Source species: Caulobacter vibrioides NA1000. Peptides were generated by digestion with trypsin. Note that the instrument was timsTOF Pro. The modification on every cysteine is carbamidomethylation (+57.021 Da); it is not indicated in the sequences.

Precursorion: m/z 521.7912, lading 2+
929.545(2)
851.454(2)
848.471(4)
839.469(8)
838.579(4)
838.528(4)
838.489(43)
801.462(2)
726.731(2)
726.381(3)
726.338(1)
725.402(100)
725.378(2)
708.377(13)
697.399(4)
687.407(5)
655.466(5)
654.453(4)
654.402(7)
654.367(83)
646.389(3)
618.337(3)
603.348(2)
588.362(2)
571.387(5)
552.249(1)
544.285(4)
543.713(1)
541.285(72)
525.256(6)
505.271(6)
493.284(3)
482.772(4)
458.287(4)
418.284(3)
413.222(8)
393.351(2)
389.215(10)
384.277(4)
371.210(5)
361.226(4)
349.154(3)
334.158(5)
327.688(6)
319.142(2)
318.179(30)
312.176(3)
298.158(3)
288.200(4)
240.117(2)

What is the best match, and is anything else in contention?
GFLALQTHR
Certainty: 99%

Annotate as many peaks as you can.
y6 725.402
y5 654.367
y4 541.285
y7 838.489
b3 318.179
y6-NH3 708.377
b4 389.215
y3 413.222
y5++ 327.688
b4-H2O 371.210
y8++ 493.284
y2 312.176
b8-NH3 851.454

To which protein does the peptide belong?
Serine acetyltransferase (CCNA_02734, A0A0H3CBB9), residues 125 to 133.

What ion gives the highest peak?
The peak at m/z 725.402 is assigned to y6, which represents the last 6 residues (ALQTHR), charge 1+.